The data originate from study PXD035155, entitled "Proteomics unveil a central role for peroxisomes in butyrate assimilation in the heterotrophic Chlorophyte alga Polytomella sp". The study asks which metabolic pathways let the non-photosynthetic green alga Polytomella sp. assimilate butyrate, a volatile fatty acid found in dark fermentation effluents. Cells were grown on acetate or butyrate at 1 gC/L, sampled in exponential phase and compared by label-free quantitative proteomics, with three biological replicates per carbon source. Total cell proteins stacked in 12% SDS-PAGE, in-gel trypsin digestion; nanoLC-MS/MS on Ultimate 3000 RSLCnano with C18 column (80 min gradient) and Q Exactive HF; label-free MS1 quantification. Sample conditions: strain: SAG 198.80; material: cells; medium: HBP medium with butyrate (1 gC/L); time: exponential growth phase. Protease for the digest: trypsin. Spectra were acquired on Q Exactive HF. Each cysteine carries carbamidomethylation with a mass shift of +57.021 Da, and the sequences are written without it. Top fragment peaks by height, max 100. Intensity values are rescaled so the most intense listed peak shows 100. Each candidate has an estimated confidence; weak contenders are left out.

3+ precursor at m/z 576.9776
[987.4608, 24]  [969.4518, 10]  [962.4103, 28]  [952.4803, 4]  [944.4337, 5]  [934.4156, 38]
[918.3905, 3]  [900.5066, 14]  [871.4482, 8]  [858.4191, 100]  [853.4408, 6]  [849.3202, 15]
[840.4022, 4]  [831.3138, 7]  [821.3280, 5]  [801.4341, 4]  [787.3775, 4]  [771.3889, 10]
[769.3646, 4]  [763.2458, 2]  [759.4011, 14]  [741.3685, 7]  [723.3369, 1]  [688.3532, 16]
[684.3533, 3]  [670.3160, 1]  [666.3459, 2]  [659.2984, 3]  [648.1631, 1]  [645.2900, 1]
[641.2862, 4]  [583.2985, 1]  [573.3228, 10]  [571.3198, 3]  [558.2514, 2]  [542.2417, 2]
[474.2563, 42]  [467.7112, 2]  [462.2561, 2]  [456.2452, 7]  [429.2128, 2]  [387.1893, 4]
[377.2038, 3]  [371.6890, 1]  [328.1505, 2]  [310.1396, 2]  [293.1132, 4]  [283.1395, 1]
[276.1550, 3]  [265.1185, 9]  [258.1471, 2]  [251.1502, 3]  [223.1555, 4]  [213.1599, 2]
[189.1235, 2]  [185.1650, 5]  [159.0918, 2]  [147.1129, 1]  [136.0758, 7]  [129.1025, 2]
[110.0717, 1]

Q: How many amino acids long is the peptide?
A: 15 residues in total.

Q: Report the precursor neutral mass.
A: 1727.911 Da, calculated as (m/z − 1.00728) × 3.

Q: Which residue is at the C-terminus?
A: Lysine, written K.

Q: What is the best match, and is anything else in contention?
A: IVNGKEETVWVPTEK
Probability: 0.99
Other candidates: nothing close

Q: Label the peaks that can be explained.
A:
147.1129	y1
276.1550	y2
377.2038	y3
474.2563	y4
573.3228	y5
759.4011	y6
213.1599	b2
871.4482	b8
129.1025	y1-H2O
258.1471	y2-H2O
456.2452	y4-H2O
371.6890	y6-NH3 2+
853.4408	b8-H2O
185.1650	a2
310.1396	internal-PTE-H2O
328.1505	internal-PTE
387.1893	internal-KEE
159.0918	imm W

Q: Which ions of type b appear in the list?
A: b2 and b8.

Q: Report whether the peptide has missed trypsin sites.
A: Yes: after K5 (1 in all).